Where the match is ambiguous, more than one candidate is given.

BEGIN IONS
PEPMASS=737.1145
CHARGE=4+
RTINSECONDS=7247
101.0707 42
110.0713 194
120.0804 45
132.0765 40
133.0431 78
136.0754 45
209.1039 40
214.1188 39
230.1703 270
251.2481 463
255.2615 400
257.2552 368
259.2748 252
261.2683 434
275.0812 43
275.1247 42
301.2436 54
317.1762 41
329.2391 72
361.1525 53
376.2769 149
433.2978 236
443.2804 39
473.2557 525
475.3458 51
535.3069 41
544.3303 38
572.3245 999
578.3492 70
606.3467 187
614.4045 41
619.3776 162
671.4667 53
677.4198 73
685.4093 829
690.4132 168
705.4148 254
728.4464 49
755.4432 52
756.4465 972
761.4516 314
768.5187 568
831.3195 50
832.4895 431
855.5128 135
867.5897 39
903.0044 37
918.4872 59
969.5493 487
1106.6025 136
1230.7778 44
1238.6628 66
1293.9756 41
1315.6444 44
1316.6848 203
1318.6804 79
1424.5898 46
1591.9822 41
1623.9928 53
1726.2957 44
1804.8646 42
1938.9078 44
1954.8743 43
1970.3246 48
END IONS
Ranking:
1. [TMT6plex]-GADVLAVNC[Carbamidomethyl]QGYC[Carbamidomethyl]AMHHAAAWGK[TMT6plex] | very strong, 99%
Modified residues: a TMT 6/10/11-plex tag on the N-terminus, carbamidomethylation on C9, carbamidomethylation on C13 and a TMT 6/10/11-plex tag on K23
Mass error: -0.4 ppm
Intensity explained: 58%
Bonds covered: 13 of 22
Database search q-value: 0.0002
Taxon: Mytilus galloprovincialis
Annotation:
imm(Q): 101.07
imm(H): 110.07
imm(C(cam)): 133.04
imm(Y): 136.08
internal-HA: 209.10
internal-VN: 214.12
intact tag: 230.17
internal-NC[Carbamidomethyl]: 275.08
internal-HH: 275.12
y1: 376.28
y2: 433.30
b3: 473.26
a4: 544.33
b4: 572.32
y3: 619.38
b5: 685.41
y4: 690.41
a6: 728.45
b6: 756.45
y5: 761.45
y6: 832.49
b7: 855.51
b8: 969.55
y8: 1106.60

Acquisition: The analysed material came from Mytilus galloprovincialis. The sample: run type: fraction series; material: gills; mixed conditions: control, solvent control (acetone) and TDCPP 10 µg/L at 7 and 28 days; extract: high pH reversed-phase peptide fraction; fraction: fraction 7. Digested with trypsin. Acquisition instrument: LTQ Orbitrap Elite.